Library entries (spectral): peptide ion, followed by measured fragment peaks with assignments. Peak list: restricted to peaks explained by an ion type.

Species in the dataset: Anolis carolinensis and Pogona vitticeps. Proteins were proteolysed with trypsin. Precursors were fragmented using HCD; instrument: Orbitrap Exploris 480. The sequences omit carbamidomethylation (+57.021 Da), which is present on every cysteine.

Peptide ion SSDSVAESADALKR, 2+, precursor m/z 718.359
Mz 1261.632, ab 0.038, annotation y12
Mz 1146.618, ab 0.068, annotation y11
Mz 1059.581, ab 0.151, annotation y10
Mz 960.514, ab 1.000, annotation y9
Mz 943.493, ab 0.035, annotation y9-NH3
Mz 942.501, ab 0.040, annotation y9-H2O
Mz 889.477, ab 0.409, annotation y8
Mz 871.464, ab 0.041, annotation y8-H2O
Mz 760.434, ab 0.388, annotation y7
Mz 709.346, ab 0.042, annotation p-H2O 2+
Mz 673.403, ab 0.123, annotation y6
Mz 631.821, ab 0.044, annotation y12 2+ isotope
Mz 631.323, ab 0.038, annotation y12 2+
Mz 602.364, ab 0.086, annotation y5
Mz 574.312, ab 0.056, annotation y11 2+ isotope
Mz 573.812, ab 0.053, annotation y11 2+
Mz 529.226, ab 0.040, annotation b6-H2O
Mz 487.337, ab 0.141, annotation y4
Mz 480.763, ab 0.062, annotation y9 2+
Mz 476.198, ab 0.043, annotation b5
Mz 458.189, ab 0.142, annotation b5-H2O
Mz 448.207, ab 0.093, annotation a5
Mz 377.132, ab 0.215, annotation b4
Mz 359.121, ab 0.281, annotation b4-H2O
Mz 303.215, ab 0.041, annotation y2
Mz 290.099, ab 0.148, annotation b3
Mz 272.089, ab 0.107, annotation b3-H2O
Mz 203.068, ab 0.058, annotation internal SD
Mz 187.108, ab 0.044, annotation internal SV
Mz 175.119, ab 0.126, annotation y1
Mz 175.072, ab 0.106, annotation b2
Mz 159.113, ab 0.037, annotation internal SV-CO
Mz 147.077, ab 0.056, annotation a2
Confidence in the match: 0.99